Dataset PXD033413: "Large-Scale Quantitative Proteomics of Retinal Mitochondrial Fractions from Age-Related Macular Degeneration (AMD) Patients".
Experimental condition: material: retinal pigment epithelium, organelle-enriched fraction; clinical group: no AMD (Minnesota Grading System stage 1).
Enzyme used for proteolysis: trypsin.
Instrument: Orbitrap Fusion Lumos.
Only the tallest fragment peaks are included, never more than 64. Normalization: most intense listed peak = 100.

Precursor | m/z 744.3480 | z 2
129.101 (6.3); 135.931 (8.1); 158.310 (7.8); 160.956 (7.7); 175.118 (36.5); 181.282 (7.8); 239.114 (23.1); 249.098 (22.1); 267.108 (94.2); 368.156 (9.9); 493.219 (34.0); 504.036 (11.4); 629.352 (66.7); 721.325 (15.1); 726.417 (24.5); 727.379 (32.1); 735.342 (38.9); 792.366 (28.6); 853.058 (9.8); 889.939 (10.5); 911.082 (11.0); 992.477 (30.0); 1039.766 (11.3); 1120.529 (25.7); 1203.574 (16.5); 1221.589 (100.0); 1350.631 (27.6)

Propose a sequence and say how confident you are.
HETQSLALDAC[Carbamidomethyl]SR, secure, 99%

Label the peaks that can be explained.
* 175.118 = y1
* 239.114 = a2
* 249.098 = b2-H2O
* 267.108 = b2
* 368.156 = b3
* 493.219 = y4
* 721.325 = y6
* 735.342 = precursor-H2O 2+
* 792.366 = y7
* 992.477 = y9
* 1120.529 = y10
* 1203.574 = y11-H2O
* 1221.589 = y11
* 1350.631 = y12

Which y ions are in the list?
y1, y4, y6, y7, y9, y10, y11 and y12.

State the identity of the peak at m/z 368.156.
The peak at m/z 368.156 is assigned to b3, which represents the first 3 residues (HET), charge 1+.